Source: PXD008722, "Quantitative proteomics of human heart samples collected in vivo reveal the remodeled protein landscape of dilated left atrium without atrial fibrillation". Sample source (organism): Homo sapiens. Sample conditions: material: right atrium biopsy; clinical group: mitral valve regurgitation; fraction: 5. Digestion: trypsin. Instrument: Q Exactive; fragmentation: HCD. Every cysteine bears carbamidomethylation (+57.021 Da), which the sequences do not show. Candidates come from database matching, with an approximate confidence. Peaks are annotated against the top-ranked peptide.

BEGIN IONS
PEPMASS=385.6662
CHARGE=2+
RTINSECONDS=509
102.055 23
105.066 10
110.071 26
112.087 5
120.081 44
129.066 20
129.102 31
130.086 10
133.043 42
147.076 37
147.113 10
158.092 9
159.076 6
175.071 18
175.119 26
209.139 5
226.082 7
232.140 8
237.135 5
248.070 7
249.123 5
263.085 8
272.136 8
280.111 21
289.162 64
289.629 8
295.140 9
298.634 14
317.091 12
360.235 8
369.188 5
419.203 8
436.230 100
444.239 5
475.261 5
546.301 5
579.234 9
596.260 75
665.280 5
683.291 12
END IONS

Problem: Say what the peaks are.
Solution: 175.119 (y1 +R) | 232.140 (y2 +G) | 289.162 (y3 +G) | 436.230 (y4 +F) | 596.260 (y5 +C) | 298.634 (y5(2+)) | 683.291 (y6 +S) | 175.071 (b2 +SS) | 158.092 (y1-NH3) | 272.136 (y3-NH3) | 419.203 (y4-NH3) | 579.234 (y5-NH3) | 665.280 (y6-H2O) | 317.091 (b3-H2O) | 147.076 (a2) | 248.070 (int. SC) | 112.087 (R-NH3 immonium) | 120.081 (F immonium) | 133.043 (C(cam) immonium)

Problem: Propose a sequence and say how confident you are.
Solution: SSCFGGR
Estimated confidence: 0.99

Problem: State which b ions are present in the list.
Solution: b2.